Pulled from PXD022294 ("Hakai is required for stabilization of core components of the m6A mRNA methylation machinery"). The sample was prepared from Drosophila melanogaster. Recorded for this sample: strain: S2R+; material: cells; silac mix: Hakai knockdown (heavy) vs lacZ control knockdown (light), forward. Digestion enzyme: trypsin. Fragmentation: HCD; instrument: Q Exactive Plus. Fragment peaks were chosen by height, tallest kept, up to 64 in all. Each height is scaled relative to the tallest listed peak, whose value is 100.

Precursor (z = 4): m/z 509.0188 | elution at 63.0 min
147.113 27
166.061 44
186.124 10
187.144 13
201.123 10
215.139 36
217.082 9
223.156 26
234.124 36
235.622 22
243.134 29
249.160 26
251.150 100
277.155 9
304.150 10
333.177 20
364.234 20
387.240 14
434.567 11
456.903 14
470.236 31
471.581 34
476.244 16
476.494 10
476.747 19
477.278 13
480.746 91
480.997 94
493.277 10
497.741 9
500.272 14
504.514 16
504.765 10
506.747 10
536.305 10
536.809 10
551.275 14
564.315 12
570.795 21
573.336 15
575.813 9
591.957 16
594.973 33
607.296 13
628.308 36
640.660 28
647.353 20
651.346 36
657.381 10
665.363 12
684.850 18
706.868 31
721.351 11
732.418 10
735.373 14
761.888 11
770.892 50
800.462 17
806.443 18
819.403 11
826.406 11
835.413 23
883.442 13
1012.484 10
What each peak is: 147.11 = y1 +K, 333.18 = y3 +GE, 470.24 = y4 +H, 235.62 = y4^2, 607.30 = y5 +H, 304.15 = y5^2, 883.44 = y7 +LY, 1012.48 = y8 +E, 506.75 = y8^2, 570.80 = y9^2 +K, 628.31 = y10^2 +D, 684.85 = y11^2 +L, 456.90 = y11^3, 735.37 = y12^2 +T, 770.89 = y13^2 +A, 835.41 = y14^2 +E, 594.97 = y15^3 +L, 640.66 = y16^3 +H, 480.75 = y16^4, 251.15 = b2 +IH, 364.23 = b3 +L, 493.28 = b4 +E, 564.32 = b5 +A, 665.36 = b6 +T, 575.81 = b10^2, 497.74 = y8-18^2, 761.89 = y13-18^2, 826.41 = y14-18^2, 647.35 = b6-18, 223.16 = a2, 504.51 = p-18^4, 504.77 = p-17^4, 187.14 = int(TL-28), 215.14 = int(TL), 243.13 = int(LE), 249.16 = int(LY-28), 277.16 = int(LY), 551.28 = int(LYHH), 481.00 = y16^4 13C
Match: IHLEATLDKELYHHGEK
Conf.: 0.99
PTMs: none
Theoretical neutral mass: 2032.0378 Da
Precursor mass error: +4.1 ppm
Matched intensity: 69%
Backbone bonds with an ion: 14 of 16
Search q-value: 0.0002
Protein match: Kurtz arrestin (krz, Q9V393)
Residues: 237-253
Organism: Drosophila melanogaster
Order not fixed by the main ion series: L11-Y12, G15-E16